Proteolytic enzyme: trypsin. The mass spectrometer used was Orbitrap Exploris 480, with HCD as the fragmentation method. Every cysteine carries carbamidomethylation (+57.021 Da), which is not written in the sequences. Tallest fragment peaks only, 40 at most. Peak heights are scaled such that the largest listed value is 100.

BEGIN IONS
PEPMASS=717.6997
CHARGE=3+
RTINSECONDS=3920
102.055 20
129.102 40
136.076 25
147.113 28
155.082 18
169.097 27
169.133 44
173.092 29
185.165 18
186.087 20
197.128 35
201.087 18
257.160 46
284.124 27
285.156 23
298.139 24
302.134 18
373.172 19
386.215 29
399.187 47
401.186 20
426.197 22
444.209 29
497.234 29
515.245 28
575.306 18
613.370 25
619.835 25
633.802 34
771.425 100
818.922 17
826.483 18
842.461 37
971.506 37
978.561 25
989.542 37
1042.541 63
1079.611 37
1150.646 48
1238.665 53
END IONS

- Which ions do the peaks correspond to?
  771.425 is y7; 1042.541 is y10; 1238.665 is y12; 399.187 is internal PAET; 169.133 is internal PV-28; 129.102 is y1-18; 842.461 is y8; 971.506 is y9; 197.128 is internal PV; 444.209 is b5; 497.234 is b6-18; 173.092 is b2; 386.215 is y7^2; 515.245 is b6; 147.113 is y1; 169.097 is internal AP; 284.124 is b3-18; 619.835 is y12^2; 298.139 is internal PAE; 426.197 is b5-18; 102.055 is E immonium; 373.172 is b4; 302.134 is b3; 575.306 is y5; 201.087 is internal EA; 155.082 is b2-18; 818.922 is y16^2

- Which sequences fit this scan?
  ATEAAAPAETPVAEAPVVEEAK, secure, 99%

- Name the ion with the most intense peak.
  m/z 771.425 is labelled y7, which refers to the last 7 residues (PVVEEAK), charge 1+.

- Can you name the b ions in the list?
  b2, b3, b4, b5 and b6.

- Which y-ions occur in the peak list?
  y1, y5, y7, y8, y9, y10, y12 and y16.